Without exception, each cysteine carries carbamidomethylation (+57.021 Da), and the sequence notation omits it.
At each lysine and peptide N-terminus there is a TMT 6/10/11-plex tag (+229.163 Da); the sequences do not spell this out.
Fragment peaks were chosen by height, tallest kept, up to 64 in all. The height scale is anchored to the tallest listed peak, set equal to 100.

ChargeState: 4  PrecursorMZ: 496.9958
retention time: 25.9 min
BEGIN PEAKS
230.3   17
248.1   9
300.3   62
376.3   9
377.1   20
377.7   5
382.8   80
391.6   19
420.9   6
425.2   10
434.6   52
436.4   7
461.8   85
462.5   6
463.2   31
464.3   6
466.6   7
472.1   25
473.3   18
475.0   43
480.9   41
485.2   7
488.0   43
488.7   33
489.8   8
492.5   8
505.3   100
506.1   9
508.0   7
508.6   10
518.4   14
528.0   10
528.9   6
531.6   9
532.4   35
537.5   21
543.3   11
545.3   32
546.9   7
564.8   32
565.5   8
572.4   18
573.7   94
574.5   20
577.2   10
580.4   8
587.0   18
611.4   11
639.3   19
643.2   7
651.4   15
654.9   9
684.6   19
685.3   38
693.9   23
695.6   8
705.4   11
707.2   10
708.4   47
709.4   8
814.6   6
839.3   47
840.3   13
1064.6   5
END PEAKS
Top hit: WEYMHSPPENSK with a sodium ion in place of a proton (+21.982 Da); the site is not settled
How sure: 0.90
Not ruled out: none
Protein match: Oxygen-dependent coproporphyrinogen-III oxidase, mitochondrial (Cpox, P36552)
Position in protein: 416-427
Taxon: Mus musculus
Marked peaks:
BEGIN PEAKS
230.3   17 <?>
248.1   9 <?>
300.3   62 <?>
376.3   9 <y1>
377.1   20 <?>
377.7   5 <?>
382.8   80 <y8+++>
391.6   19 <?>
420.9   6 <?>
425.2   10 <?>
434.6   52 <?>
436.4   7 <?>
461.8   85 <y6++>
462.5   6 <?>
463.2   31 <y2>
464.3   6 <y2 iso1>
466.6   7 <?>
472.1   25 <?>
473.3   18 <?>
475.0   43 <?>
480.9   41 <y10+++>
485.2   7 <?>
488.0   43 <?>
488.7   33 <b5++>
489.8   8 <?>
492.5   8 <precursor-H2O++++>
505.3   100 <y7++>
506.1   9 <?>
508.0   7 <?>
508.6   10 <?>
518.4   14 <?>
528.0   10 <?>
528.9   6 <?>
531.6   9 <?>
532.4   35 <b6++>
537.5   21 <?>
543.3   11 <?>
545.3   32 <b2>
546.9   7 <?>
564.8   32 <?>
565.5   8 <?>
572.4   18 <?>
573.7   94 <y8++>
574.5   20 <?>
577.2   10 <y3>
580.4   8 <?>
587.0   18 <?>
611.4   11 <?>
639.3   19 <y9++>
643.2   7 <?>
651.4   15 <?>
654.9   9 <?>
684.6   19 <?>
685.3   38 <?>
693.9   23 <?>
695.6   8 <?>
705.4   11 <?>
707.2   10 <?>
708.4   47 <b3>
709.4   8 <b3 iso1>
814.6   6 <?>
839.3   47 <b4>
840.3   13 <b4 iso1>
1064.6   5 <?>
END PEAKS

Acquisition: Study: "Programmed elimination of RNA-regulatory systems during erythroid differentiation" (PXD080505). The study covers Homo sapiens and Mus musculus. Sample details: material: sorted blood reticulocytes; method: TMT multiplexed, SPS-MS3 with FAIMS; fraction: BPRP fraction 07. Digestion enzyme: trypsin. Fragmentation by CID. Fragment m/z values are accurate only to about 0.5.